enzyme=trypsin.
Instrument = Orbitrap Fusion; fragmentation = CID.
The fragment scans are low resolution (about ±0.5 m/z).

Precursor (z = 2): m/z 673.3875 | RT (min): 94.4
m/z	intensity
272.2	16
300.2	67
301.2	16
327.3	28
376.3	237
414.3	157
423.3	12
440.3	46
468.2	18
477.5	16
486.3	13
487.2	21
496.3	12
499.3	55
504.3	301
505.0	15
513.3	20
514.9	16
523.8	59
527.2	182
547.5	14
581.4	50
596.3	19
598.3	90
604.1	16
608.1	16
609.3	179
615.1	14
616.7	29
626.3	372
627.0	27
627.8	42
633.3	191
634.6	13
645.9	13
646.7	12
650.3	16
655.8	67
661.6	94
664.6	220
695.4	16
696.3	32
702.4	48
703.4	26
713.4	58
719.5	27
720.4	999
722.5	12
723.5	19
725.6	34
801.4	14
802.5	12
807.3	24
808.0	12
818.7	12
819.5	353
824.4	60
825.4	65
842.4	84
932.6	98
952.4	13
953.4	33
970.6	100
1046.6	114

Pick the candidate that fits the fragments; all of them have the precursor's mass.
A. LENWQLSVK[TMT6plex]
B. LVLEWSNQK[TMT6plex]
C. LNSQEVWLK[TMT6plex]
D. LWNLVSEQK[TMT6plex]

Candidate D.

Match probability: 99%
What each peak is: [(300.2, "b2"), (376.3, "y1"), (414.3, "b3"), (487.2, "y2-NH3"), (499.3, "a4"), (504.3, "y2"), (523.8, "y7^2"), (527.2, "b4"), (609.3, "b5-NH3"), (626.3, "b5"), (633.3, "y3"), (664.6, "prec-H2O^2"), (696.3, "b6-NH3"), (702.4, "y4-H2O"), (713.4, "b6"), (720.4, "y4"), (819.5, "y5"), (824.4, "b7-H2O"), (825.4, "b7-NH3"), (842.4, "b7"), (932.6, "y6"), (953.4, "b8-NH3"), (970.6, "b8"), (1046.6, "y7")]